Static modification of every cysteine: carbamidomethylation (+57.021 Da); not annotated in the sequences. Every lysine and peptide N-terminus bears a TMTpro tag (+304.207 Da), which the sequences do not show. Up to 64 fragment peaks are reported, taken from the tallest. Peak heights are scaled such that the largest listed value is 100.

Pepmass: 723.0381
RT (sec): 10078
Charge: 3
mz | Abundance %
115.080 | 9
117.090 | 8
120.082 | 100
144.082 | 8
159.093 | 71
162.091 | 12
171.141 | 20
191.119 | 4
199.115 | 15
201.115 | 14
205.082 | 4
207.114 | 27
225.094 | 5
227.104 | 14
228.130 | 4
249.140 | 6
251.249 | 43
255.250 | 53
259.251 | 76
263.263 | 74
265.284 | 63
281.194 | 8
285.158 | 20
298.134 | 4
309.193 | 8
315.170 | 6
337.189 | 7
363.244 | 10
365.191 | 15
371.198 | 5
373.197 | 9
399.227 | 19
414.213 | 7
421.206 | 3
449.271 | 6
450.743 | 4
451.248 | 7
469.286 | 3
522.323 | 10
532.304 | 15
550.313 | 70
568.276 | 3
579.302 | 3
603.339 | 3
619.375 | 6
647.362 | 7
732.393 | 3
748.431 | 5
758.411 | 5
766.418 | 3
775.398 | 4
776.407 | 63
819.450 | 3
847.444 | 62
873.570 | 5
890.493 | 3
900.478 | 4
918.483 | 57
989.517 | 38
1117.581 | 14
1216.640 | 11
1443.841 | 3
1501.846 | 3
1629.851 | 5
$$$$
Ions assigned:
205.082: y2
449.271: b2
550.313: b3
647.362: b4
776.407: b5
847.444: b6
918.483: b7
989.517: b8
1117.581: b9
1216.640: b10
1629.851: b13
532.304: b3-H2O
900.478: b7-H2O
522.323: a3
619.375: a4
819.450: a6
414.213: internal VQW
120.082: F immonium
159.093: W immonium
First choice: GSTPEAAAQVVQWVSFAD (99%)
Molecular formula: C91[13C]7H148N22[15N]2O31; Share of listed intensity explained: 47%; Bonds covered: 11 of 17; Order taken from the database: G1-S2, V11-W13, V14-F16, A17-D18

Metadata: The sample derives from Cricetulus griseus. The sample: run type: fraction series; strain: CHO-K1 GS; material: cells; extract: tryptic peptides, high pH reversed-phase fraction; fraction: fraction 3. The digesting enzyme was trypsin. Measured on timsTOF Pro.